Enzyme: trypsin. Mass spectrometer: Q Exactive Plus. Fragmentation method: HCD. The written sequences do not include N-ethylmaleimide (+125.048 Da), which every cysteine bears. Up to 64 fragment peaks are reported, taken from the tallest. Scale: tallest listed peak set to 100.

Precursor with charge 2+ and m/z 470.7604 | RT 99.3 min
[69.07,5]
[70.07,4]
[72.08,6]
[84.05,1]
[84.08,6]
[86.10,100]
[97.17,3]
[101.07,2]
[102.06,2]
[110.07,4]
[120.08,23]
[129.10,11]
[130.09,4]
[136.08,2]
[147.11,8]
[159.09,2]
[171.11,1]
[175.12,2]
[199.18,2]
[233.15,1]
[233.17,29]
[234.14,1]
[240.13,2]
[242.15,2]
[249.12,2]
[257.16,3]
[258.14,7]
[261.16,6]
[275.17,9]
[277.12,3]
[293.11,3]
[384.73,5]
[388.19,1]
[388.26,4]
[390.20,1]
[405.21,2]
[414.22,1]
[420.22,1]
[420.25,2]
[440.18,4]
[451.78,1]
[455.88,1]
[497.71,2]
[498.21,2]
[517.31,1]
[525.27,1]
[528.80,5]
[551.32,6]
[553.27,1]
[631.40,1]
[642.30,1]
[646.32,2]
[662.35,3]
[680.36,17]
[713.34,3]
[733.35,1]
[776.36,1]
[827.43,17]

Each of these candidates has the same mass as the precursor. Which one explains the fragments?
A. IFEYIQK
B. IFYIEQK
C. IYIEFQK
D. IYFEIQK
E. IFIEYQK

The answer is IFEYIQK, option A.

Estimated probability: 99%
Annotation: L/I immonium at 86.10; a2 at 233.17; F immonium at 120.08; y5 at 680.36; y6 at 827.43; y1-H2O at 129.10; y2 at 275.17; y1 at 147.11; y2-NH3 at 258.14; b2 at 261.16; y4 at 551.32; K-NH3 immonium at 84.08; y3 at 388.26; y1-NH3 at 130.09; int FEY at 440.18; y2-H2O at 257.16; int EY at 293.11; int FE at 277.12; y5-H2O at 662.35; E immonium at 102.06; int IQ at 242.15; y6-H2O(2+) at 405.21; int FE-CO at 249.12; Q immonium at 101.07; Y immonium at 136.08; b4 at 553.27; b3 at 390.20; y6(2+) at 414.22; a4 at 525.27; E-H2O immonium at 84.05